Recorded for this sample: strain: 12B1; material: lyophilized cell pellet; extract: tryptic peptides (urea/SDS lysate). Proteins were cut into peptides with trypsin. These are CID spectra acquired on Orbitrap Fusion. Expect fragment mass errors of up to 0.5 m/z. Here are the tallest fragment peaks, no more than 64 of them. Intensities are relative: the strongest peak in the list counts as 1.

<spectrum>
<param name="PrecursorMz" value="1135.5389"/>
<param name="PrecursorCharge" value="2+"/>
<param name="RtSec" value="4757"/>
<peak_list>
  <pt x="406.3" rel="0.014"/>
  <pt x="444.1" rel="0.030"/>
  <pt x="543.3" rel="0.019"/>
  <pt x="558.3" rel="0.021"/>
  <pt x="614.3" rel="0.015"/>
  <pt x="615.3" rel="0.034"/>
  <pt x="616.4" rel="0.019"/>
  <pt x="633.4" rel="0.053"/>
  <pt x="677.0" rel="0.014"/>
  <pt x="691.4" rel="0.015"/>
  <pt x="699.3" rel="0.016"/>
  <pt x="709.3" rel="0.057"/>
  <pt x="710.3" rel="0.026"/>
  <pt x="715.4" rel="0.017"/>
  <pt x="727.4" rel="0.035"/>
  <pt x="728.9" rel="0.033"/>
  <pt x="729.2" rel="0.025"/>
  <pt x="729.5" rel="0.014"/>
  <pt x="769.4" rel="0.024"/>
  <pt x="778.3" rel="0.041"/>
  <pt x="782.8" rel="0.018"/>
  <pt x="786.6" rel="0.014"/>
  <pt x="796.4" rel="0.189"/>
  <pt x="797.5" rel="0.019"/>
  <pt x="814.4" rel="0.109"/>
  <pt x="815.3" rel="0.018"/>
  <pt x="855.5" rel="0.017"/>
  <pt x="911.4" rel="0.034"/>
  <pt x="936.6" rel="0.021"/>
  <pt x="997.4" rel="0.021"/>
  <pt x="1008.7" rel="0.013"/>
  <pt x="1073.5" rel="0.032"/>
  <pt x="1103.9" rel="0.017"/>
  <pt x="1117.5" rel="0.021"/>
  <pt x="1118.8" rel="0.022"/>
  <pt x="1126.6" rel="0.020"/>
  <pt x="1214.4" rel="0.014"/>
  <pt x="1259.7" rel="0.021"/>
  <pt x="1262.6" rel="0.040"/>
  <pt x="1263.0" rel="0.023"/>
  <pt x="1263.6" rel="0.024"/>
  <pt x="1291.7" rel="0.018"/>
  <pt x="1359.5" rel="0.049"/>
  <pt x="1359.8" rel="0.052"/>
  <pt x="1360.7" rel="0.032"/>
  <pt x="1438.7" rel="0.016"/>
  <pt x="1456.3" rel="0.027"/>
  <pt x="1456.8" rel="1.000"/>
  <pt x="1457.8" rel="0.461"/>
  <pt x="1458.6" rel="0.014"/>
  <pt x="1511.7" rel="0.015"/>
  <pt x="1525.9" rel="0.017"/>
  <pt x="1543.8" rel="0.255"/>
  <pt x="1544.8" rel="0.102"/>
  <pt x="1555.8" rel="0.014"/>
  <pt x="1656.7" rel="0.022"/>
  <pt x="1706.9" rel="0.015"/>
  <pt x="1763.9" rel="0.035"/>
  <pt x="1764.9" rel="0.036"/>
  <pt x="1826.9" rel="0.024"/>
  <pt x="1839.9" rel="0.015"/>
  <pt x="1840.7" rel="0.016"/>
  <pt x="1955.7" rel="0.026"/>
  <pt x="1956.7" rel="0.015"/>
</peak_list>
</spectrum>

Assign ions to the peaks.
444.1 y4+, 543.3 y5+ +V, 614.3 y6+ +A, 715.4 y7+ +T, 1262.6 y12+, 1359.8 y13+ +P, 1456.8 y14+ +P, 728.9 y14++, 1543.8 y15+ +S, 1763.9 y17+ +GY, 997.4 y19++ +TE, 727.4 b6+, 814.4 b7+ +S, 911.4 b8+ +P, 1656.7 b15+, 1826.9 b17+ +AV, 1955.7 b18+ +E, 709.3 b6-H2O+, 796.4 b7-H2O+, 710.3 b6-H2O+ isotope, 797.5 b7-H2O+ isotope, 815.3 b7+ isotope, 1360.7 y13+ isotope, 1457.8 y14+ isotope, 1544.8 y15+ isotope, 1764.9 y17+ isotope, 1956.7 b18+ isotope

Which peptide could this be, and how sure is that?
LYTEGYSPPPGETYTAVEAPK (0.99)

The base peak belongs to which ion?
m/z 1456.8 is labelled y14+, which refers to the last 14 residues (PPPGETYTAVEAPK), charge 1+.

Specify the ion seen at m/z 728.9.
The peak at m/z 728.9 is assigned to y14++, which represents the last 14 residues (PPPGETYTAVEAPK), charge 2+.

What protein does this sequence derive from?
NADH-quinone oxidoreductase subunit D domain-containing protein (AB1Y20_019179, A0AB34JTI2), residues 372 to 392.